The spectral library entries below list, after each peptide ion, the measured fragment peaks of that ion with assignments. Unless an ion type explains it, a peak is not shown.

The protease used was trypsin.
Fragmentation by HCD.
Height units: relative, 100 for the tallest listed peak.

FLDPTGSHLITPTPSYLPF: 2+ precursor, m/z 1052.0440
pico m/z 167.082, int. 4 internal PS-H2O | pico m/z 185.092, int. 3 internal PS | pico m/z 199.108, int. 5 internal PT | pico m/z 233.166, int. 6 a2 | pico m/z 261.161, int. 4 b2 |
pico m/z 263.140, int. 100 y2 | pico m/z 330.144, int. 5 internal PSY-H2O | pico m/z 348.157, int. 10 internal PSY | pico m/z 376.182, int. 4 b3 | pico m/z 376.228, int. 5 y3 |
pico m/z 461.241, int. 6 internal PSYL | pico m/z 480.224, int. 3 internal PTGSH | pico m/z 593.306, int. 6 internal PTGSHL | pico m/z 631.338, int. 4 b12-H2O^2+ | pico m/z 855.400, int. 4 b8 |
pico m/z 940.493, int. 4 a9 | pico m/z 968.485, int. 14 b9 | pico m/z 1081.572, int. 19 b10 | pico m/z 1164.605, int. 7 b11-H2O | pico m/z 1182.624, int. 14 b11 |
pico m/z 1261.667, int. 7 b12-H2O | pico m/z 1279.670, int. 7 b12 | pico m/z 1362.698, int. 4 b13-H2O | pico m/z 1380.724, int. 6 b13 | pico m/z 1381.725, int. 6 b13 13C |
pico m/z 1546.799, int. 4 b15-H2O | pico m/z 1727.884, int. 5 b16 | pico m/z 1812.959, int. 4 a17 | pico m/z 1813.963, int. 6 a17 13C | pico m/z 1840.954, int. 9 b17 |
pico m/z 1842.925, int. 6 y17
Reliability: 99%